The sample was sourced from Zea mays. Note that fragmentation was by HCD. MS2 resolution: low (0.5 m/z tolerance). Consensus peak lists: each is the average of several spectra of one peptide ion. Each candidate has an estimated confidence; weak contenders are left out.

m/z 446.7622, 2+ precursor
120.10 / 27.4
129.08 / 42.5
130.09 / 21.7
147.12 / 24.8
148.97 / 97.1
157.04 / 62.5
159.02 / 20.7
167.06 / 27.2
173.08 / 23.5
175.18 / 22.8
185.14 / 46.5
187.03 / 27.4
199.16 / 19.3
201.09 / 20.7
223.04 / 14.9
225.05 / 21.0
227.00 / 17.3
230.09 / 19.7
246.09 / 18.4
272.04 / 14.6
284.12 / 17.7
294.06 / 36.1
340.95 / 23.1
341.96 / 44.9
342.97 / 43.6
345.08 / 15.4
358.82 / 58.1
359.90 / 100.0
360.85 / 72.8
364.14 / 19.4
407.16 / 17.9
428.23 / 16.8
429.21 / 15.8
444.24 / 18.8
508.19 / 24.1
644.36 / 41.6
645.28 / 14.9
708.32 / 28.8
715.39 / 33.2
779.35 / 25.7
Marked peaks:
y1-H2O+	129.08
y1+	147.12
a2+	157.04
b2-H2O+	167.06
b2+	185.14
b3+	272.04
y2+	294.06
y3+	407.16
y4+	508.19
y6+	708.32
y7+	779.35
Proposed peptides: {"IASLTLM(+15.99)K": "almost certain, 99%"}
Calculated monoisotopic mass: 891.5099 Da | Explained intensity: 28%